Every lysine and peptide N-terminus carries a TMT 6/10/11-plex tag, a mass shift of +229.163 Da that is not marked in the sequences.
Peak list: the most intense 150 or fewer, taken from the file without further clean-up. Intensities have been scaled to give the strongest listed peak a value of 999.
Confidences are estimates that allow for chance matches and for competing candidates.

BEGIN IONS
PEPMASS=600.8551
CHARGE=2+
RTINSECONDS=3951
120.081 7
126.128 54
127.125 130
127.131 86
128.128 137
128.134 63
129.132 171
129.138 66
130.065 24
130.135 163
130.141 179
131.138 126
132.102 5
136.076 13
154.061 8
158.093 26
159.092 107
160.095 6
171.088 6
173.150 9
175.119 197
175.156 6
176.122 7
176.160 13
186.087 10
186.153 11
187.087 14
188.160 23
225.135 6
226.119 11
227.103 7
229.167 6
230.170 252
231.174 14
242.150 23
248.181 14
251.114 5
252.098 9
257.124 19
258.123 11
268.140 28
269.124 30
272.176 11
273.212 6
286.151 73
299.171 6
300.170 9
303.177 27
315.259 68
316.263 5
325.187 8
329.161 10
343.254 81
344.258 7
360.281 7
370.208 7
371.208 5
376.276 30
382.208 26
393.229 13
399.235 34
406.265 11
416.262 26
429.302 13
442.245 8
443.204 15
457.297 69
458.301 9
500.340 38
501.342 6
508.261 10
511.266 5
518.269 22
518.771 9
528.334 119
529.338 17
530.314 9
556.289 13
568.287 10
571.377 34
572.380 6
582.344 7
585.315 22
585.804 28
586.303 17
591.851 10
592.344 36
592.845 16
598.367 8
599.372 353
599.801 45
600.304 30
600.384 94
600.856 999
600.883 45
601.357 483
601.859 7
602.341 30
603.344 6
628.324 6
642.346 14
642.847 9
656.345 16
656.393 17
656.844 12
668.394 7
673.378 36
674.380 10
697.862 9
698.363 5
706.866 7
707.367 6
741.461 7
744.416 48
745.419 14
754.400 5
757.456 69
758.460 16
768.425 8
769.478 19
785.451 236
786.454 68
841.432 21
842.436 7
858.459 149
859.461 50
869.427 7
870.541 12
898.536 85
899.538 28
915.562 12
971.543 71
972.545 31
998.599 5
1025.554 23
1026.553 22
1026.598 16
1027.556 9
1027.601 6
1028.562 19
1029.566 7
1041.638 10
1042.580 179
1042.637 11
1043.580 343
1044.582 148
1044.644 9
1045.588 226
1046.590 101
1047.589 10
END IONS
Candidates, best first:
* LNAAWLQR - 98%
PTMs: only the fixed ones; Monoisotopic mass: 1199.6978 Da; Precursor error: -1.8 ppm; Matched intensity: 66%; Neutral mass: 1199.696 Da
Fragment matches:
126.128: reporter ion
127.125: reporter ion
127.131: reporter ion
128.128: reporter ion
128.134: reporter ion
129.132: reporter ion
129.138: reporter ion
130.135: reporter ion
130.141: reporter ion
131.138: reporter ion
158.093: y1-NH3
159.092: imm. W
160.095: imm. W 13C
175.119: y1
176.122: y1 13C
186.087: int NA
230.170: intact tag
231.174: intact tag 13C
242.150: int LQ
257.124: int NAA
258.123: int AW
272.176: int WL-CO
286.151: y2-NH3
300.170: int WL
303.177: y2
315.259: a1
316.263: a1 13C
329.161: int AAW
343.254: b1
344.258: b1 13C
371.208: int AWL
399.235: y3-NH3
416.262: y3
429.302: a2
442.245: int AAWL
443.204: int NAAW
457.297: b2
458.301: b2 13C
500.340: a3
501.342: a3 13C
528.334: b3
529.338: b3 13C
582.344: b4-NH3
585.315: y4-NH3
591.851: parent-H2O^2
592.344: parent-NH3^2
592.845: parent-NH3^2 13C
600.856: parent^2
601.357: parent^2 13C
601.859: parent^2 13C2
673.378: y5
674.380: y5 13C
744.416: y6
745.419: y6 13C
757.456: a5
758.460: a5 13C
768.425: b5-NH3
785.451: b5
786.454: b5 13C
841.432: y7-NH3
842.436: y7-NH3 13C
858.459: y7
859.461: y7 13C
870.541: a6
898.536: b6
899.538: b6 13C
998.599: a7
1026.598: b7
1027.601: b7 13C

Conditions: The sample originates from Drosophila melanogaster. The sample: run type: fraction series; strain: w1118; material: thorax (skeletal muscle), male; mixed conditions: age 1 week and 8 weeks; fraction: 11. The digesting enzyme was trypsin. Measured on Orbitrap Fusion (HCD).